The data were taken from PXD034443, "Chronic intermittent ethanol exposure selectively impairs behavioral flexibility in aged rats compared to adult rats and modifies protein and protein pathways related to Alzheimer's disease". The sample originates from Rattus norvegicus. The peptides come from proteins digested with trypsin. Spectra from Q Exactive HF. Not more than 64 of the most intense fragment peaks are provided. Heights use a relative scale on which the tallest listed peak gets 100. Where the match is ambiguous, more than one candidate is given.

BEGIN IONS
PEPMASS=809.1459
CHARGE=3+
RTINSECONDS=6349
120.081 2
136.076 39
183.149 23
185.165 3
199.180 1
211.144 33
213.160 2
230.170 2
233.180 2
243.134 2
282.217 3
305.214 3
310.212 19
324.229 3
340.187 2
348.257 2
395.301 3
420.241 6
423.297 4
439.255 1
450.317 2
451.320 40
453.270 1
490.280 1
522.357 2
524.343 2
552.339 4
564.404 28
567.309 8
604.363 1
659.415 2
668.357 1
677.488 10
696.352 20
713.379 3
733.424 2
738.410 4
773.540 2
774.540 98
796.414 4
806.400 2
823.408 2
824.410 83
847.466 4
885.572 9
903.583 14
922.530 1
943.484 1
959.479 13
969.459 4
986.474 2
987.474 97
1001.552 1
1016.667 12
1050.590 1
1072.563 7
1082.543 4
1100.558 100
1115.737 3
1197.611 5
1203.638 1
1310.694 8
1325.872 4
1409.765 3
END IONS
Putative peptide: (tmtpro)-DFEQYLPLVIEPLIK(tmtpro)
P(correct): 0.99
PTMs: a TMTpro tag on the N-terminus and a TMTpro tag on K15 | Calculated mass: 2424.4165 Da | Error: -0.3 ppm | Intensity explained: 94% | Organism: Rattus norvegicus | Observed mass: 2424.416 Da
Interpreted peaks:
  1100.558 b6
  774.540 y4
  987.474 b5
  824.410 b4
  451.320 y1
  136.076 Y immonium
  211.144 LP internal
  564.404 y2
  183.149 LP-CO internal
  696.352 b3
  310.212 PLV internal
  903.583 y5
  959.479 a5
  1016.667 y6
  677.488 y3
  885.572 y5-H2O
  1310.694 b8
  567.309 b2
  1072.563 a6
  420.241 b1
  1197.611 b7
  1082.543 b6-H2O
  1325.872 y9
  969.459 b5-H2O
  552.339 PLVIE internal
  423.297 LPLV internal
  796.414 a4
  1409.765 b9
  185.165 LV-CO internal
  324.229 LPL internal
  1115.737 y7
  305.214 intact tag
  120.081 F immonium
  213.160 LV internal
  806.400 b4-H2O
  243.134 IE internal
  340.187 IEP internal
  439.255 VIEP internal
  453.270 IEPL internal
  668.357 a3